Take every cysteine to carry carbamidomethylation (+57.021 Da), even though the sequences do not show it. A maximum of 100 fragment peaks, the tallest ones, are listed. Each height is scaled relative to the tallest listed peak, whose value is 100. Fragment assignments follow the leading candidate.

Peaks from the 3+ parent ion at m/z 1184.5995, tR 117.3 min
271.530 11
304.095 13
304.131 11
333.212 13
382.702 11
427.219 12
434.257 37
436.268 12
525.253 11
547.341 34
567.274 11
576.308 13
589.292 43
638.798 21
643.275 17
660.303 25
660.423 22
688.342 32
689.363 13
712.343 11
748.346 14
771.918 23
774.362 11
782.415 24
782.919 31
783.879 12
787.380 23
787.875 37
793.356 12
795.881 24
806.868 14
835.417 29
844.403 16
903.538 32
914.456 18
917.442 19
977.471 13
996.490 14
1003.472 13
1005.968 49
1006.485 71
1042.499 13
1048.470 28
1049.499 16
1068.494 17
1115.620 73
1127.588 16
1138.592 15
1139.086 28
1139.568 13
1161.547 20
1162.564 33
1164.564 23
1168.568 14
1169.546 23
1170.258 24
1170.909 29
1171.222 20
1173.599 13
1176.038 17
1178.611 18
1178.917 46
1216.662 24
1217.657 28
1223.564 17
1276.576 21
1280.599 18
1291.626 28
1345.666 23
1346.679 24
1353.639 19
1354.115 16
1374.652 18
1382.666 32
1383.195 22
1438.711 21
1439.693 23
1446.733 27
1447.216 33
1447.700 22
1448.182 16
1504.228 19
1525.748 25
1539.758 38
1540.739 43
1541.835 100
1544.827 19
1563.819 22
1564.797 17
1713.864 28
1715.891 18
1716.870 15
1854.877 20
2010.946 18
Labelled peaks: 333.212: y3 +VSK, 434.257: y4 +T, 547.341: y5 +L, 660.423: y6 +I, 903.538: y9 +GSV, 1115.620: y11 +PD, 1216.662: y12 +T, 1541.835: y15 +PVE, 1138.592: y22 2+, 1382.666: y26 2+, 1446.733: y27 2+ +K, 304.131: b3 +TAM, 660.303: b6 +ENL, 917.442: b8 +KE, 1048.470: b9 +M, 1161.547: b10 +I, 1276.576: b11 +D, 638.798: b11 2+, 688.342: b12 2+ +V, 795.881: b14 2+ +NT, 2010.946: b18, 1005.968: b18 2+, 1168.568: b21 2+ +PVE, 1353.639: b25 2+, 1716.870: y32-H2O 2+, 643.275: b6-NH3, 787.380: b14-NH3 2+, 1178.611: p-H2O 3+, 1178.917: p-NH3 3+, 427.219: int PVET, 787.875: b14-NH3 2+ isotope, 1139.086: y22 2+ isotope, 1217.657: y12 isotope
Best hit: TAMENLKEMIDVNTIIGDPVETPDGSVILTVSK and a sodium ion in place of a proton (+21.982 Da), position not fixed by the fragments (highly likely, 90%)
Source protein: YtfJ (BATR1942_12485, A0ABN3ZEK2); Protein positions: 12-44; Observed mass: 3550.777 Da

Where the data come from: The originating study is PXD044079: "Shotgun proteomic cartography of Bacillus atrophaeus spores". The specimen is from Bacillus atrophaeus ATCC 9372. Sample details: strain: ATCC 9372; material: spores; extract: SDS-PAGE single band, trypsin digest. For digestion, trypsin was used. Spectra from Q Exactive HF.